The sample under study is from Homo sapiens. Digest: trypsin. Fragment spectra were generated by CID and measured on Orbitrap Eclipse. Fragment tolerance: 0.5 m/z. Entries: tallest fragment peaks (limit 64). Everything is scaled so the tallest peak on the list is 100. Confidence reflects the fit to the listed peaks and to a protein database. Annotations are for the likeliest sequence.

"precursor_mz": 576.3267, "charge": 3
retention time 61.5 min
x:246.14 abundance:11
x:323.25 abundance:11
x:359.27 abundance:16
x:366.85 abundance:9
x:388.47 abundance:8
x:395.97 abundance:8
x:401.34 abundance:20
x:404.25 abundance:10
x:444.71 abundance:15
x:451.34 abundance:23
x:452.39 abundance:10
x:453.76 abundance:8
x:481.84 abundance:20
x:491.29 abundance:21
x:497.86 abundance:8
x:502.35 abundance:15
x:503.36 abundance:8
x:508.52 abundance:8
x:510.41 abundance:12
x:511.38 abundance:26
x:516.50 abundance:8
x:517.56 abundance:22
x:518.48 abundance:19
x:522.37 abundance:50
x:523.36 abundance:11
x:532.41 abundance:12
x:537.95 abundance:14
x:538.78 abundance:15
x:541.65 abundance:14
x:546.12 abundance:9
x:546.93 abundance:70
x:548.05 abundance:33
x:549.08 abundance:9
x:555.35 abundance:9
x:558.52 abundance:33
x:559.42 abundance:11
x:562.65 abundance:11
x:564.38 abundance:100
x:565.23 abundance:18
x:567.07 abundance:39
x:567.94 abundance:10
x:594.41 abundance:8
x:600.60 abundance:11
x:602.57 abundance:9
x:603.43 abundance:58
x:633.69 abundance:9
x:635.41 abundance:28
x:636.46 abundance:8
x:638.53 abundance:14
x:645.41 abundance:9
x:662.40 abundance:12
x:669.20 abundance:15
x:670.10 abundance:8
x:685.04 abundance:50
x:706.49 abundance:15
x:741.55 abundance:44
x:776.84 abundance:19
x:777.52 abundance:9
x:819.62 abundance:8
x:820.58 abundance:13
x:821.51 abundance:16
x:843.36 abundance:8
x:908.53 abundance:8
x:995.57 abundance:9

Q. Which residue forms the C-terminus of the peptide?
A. It is arginine (R).

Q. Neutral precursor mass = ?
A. Computed: 1725.958 Da. Method: (m/z − 1.00728) × 3.

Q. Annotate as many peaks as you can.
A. 246.14 -> y2, 359.27 -> y3, 522.37 -> y4, 635.41 -> y5, 706.49 -> y6, 821.51 -> y7, 908.53 -> y8, 995.57 -> y9, 662.40 -> y12^2, 404.25 -> b1, 645.41 -> b3, 819.62 -> b5, 453.76 -> b6^2, 511.38 -> b7^2, 546.93 -> b8^2, 603.43 -> b9^2, 685.04 -> b10^2, 741.55 -> b11^2, 502.35 -> b7-H2O^2, 537.95 -> b8-H2O^2, 594.41 -> b9-H2O^2, 523.36 -> y4 M+1, 636.46 -> y5 M+1

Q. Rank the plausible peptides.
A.
  (+304.21)-VLQSSSDAIYLAR (prob. 99%)

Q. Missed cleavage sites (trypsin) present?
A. Zero missed sites.

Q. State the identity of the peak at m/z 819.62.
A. m/z: 819.62 | Ion: b5 | Description: the first 5 residues (VLQSS), charge 1+

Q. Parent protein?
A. 3-ketoacyl-CoA thiolase, mitochondrial (ACAA2, P42765), residues 59 to 71.